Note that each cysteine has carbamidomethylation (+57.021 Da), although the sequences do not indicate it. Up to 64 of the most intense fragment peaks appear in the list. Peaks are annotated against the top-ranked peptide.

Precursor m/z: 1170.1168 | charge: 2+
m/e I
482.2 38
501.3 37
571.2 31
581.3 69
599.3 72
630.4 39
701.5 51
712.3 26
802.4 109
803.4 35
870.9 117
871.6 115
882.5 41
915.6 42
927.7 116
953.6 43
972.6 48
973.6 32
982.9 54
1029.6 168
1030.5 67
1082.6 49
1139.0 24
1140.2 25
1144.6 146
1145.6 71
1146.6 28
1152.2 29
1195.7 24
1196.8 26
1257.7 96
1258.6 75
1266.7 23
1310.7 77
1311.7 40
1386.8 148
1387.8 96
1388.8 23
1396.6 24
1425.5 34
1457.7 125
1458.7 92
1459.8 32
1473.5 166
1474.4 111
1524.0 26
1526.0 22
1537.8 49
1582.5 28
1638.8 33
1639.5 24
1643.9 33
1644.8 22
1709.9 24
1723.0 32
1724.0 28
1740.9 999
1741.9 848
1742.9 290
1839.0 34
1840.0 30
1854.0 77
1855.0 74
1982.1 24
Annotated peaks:
* 501.3 = y5
* 630.4 = y6
* 701.5 = y7
* 802.4 = y8
* 915.6 = y9
* 972.6 = y10
* 1029.6 = y11
* 1144.6 = y12
* 1257.7 = y13
* 1386.8 = y14
* 1457.7 = y15
* 1643.9 = y16
* 1740.9 = y17
* 870.9 = y17 2+
* 1854.0 = y18
* 927.7 = y18 2+
* 599.3 = b6
* 882.5 = b8
* 953.6 = b9
* 1082.6 = b10
* 1195.7 = b11
* 1310.7 = b12
* 1537.8 = b15
* 1638.8 = b16
* 1709.9 = b17
* 1839.0 = b18
* 1723.0 = y17-H2O
* 581.3 = b6-H2O
* 803.4 = y8 13C
* 973.6 = y10 13C
* 1030.5 = y11 13C
* 1145.6 = y12 13C
* 1258.6 = y13 13C
* 1311.7 = b12 13C
* 1387.8 = y14 13C
* 1458.7 = y15 13C
* 1644.8 = y16 13C
* 1741.9 = y17 13C
* 1840.0 = b18 13C
* 1855.0 = y18 13C
Best candidate: GEVSLLPWAELDGGLTAEAAAIR
Match confidence: 0.99
Alternatives: nothing close
Monoisotopic mass: 2338.2169 Da; Mass error: +0.9 ppm; Share of listed intensity explained: 78%; Bond coverage: 14 of 22; Protein match: methylenetetrahydrofolate reductase (NADH) (CHLRE_10g433600v5, A0A2K3DA10); Organism: Chlamydomonas reinhardtii; Measured neutral mass: 2338.219 Da

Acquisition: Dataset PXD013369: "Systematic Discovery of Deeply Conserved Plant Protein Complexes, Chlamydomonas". The sample was taken from Chlamydomonas reinhardtii. Experimental condition: run type: fraction series; material: whole cells; fraction: 50. Digestion of the proteins employed trypsin. Fragmentation: CID. The fragment scans are low resolution (about ±0.5 m/z).